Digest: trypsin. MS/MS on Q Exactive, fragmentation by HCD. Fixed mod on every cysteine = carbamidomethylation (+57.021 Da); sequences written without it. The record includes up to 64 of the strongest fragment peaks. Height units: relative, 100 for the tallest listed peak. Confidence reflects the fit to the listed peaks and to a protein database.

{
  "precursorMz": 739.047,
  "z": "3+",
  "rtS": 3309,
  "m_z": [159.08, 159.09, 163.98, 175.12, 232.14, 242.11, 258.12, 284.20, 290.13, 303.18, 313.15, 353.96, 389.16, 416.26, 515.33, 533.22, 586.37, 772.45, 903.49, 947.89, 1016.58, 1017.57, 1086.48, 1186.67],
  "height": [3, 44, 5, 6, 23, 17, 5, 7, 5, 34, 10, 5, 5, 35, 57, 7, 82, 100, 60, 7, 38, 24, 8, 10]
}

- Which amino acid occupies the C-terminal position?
  Arginine (R)

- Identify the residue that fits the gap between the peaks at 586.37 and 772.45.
  The gap equals 186.08 and corresponds to tryptophan (W), which has a residue mass of 186.08.

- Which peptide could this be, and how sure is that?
  ASTASDVYSFGILMWAVLAGR, secure

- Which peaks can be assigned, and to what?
  175.12 is y1 | 232.14 is y2 | 303.18 is y3 | 416.26 is y4 | 515.33 is y5 | 586.37 is y6 | 772.45 is y7 | 903.49 is y8 | 1016.58 is y9 | 1186.67 is y11 | 533.22 is b6 | 1086.48 is b11 | 242.11 is b3-H2O | 313.15 is b4-H2O | 258.12 is internal WA | 284.20 is internal GIL | 389.16 is internal MWA | 159.09 is imm. W

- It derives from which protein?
  Receptor-interacting serine/threonine-protein kinase 3 (RIPK3, Q9Y572), residues 198 to 218.

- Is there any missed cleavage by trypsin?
  Missed cleavages: none.